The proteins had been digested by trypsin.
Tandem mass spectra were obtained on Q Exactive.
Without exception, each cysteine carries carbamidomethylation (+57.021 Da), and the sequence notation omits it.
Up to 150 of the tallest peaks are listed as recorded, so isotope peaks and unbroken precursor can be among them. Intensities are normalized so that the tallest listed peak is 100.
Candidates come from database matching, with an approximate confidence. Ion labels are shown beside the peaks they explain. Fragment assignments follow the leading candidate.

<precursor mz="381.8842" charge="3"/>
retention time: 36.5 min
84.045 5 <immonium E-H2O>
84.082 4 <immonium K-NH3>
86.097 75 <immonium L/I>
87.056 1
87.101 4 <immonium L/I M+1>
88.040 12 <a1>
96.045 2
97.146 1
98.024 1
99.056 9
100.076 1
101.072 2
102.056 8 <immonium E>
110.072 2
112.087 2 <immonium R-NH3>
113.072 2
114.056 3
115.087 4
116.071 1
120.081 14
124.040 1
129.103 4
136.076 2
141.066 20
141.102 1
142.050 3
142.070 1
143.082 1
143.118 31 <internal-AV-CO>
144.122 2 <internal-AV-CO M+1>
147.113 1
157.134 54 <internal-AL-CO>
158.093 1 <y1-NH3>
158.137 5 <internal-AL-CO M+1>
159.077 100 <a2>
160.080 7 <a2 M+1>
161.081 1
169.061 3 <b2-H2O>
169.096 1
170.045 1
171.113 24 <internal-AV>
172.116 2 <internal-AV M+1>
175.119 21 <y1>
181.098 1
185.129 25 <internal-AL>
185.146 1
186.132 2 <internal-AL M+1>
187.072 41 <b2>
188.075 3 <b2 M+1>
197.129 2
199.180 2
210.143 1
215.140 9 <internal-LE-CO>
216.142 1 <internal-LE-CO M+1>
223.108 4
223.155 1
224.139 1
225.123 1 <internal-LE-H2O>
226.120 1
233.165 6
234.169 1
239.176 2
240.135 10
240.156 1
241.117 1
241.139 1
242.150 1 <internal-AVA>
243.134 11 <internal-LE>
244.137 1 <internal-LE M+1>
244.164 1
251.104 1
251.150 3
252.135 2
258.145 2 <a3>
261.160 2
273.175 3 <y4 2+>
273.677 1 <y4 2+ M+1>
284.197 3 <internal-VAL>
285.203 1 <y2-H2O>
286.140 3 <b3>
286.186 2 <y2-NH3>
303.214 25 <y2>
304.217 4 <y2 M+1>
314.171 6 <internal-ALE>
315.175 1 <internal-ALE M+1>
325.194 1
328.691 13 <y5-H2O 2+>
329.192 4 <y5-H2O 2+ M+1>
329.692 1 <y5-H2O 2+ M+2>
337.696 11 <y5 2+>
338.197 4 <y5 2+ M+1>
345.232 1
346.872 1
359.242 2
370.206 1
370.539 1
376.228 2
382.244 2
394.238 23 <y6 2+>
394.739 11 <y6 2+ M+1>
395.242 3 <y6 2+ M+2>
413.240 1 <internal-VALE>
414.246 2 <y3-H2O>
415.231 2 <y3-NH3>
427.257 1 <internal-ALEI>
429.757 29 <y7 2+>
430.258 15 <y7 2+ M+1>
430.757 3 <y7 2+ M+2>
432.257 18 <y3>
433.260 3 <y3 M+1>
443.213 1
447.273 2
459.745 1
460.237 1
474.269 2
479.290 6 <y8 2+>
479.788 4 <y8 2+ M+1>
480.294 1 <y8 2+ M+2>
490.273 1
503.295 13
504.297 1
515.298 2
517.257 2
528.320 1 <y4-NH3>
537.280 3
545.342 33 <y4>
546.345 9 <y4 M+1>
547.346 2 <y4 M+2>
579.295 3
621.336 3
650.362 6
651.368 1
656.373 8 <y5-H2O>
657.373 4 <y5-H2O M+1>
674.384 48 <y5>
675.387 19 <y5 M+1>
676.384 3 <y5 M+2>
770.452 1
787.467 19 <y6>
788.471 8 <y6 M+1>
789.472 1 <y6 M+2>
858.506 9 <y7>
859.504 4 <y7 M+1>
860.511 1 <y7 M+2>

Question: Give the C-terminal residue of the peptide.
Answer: Residue: arginine (R).

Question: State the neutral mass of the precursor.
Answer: Result 1142.631 Da; calc: (m/z − 1.00728) × 3.

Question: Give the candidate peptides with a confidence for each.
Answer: DAVALEIEKR [near certain, 99%]

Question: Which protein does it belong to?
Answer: Parvulin-like PPIase (Pden_2598, A1B591), residues 88 to 97.

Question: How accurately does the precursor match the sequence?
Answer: Expected m/z 381.8838; deviation +1.1 ppm.

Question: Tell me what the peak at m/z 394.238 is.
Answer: m/z 394.238 corresponds to y6 2+, i.e. the last 6 residues (LEIEKR), charge 2+.